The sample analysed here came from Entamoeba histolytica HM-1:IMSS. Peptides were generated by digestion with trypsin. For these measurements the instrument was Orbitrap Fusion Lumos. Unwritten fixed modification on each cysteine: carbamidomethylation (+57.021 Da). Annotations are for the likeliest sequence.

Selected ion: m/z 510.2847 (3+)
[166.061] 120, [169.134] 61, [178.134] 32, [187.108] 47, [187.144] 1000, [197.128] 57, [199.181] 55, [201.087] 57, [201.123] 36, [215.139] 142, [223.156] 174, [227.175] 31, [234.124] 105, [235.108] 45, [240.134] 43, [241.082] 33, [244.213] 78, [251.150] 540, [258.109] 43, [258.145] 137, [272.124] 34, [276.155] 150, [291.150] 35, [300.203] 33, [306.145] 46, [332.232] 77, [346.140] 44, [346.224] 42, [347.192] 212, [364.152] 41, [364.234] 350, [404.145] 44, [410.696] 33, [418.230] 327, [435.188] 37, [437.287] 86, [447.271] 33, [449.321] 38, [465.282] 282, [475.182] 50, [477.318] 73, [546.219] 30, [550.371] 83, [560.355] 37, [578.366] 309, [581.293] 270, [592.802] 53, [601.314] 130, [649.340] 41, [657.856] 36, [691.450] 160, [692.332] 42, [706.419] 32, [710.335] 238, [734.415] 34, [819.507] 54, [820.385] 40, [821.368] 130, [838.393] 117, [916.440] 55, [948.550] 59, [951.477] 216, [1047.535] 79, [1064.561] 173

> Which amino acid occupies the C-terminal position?
It is lysine (K).

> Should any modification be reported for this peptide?
Nope.

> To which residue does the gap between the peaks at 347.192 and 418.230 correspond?
The spacing of 71.038 matches alanine (A), whose residue mass is 71.037.

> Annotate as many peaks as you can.
mz,ion
276.16,y2 +EK
347.19,y3 +A
418.23,y4 +A
581.29,y5 +Y
291.15,y5 2+
710.34,y6 +E
838.39,y7 +Q
951.48,y8 +I
1064.56,y9 +I
601.31,y10 2+ +H
657.86,y11 2+ +L
215.14,b2 +TL
465.28,b4 +LH
578.37,b5 +I
691.45,b6 +I
819.51,b7 +Q
948.55,b8 +E
258.15,y2-H2O
820.39,y7-H2O
821.37,y7-NH3
410.70,y7-H2O 2+
1047.54,y9-NH3
592.80,y10-NH3 2+
649.34,y11-NH3 2+
197.13,b2-H2O
447.27,b4-H2O
560.36,b5-H2O
187.14,a2
437.29,a4
550.37,a5
199.18,int LL-CO
201.09,int AE
223.16,int LH-CO
227.18,int LL
235.11,int YA
251.15,int LH
258.11,int QE
272.12,int AAE
306.15,int YAA
346.14,int EYA-H2O
364.15,int EYA
364.23,int LLH
435.19,int EYAA
477.32,int LLHI

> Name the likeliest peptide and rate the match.
1) TLLHIIQEYAAEK (0.99)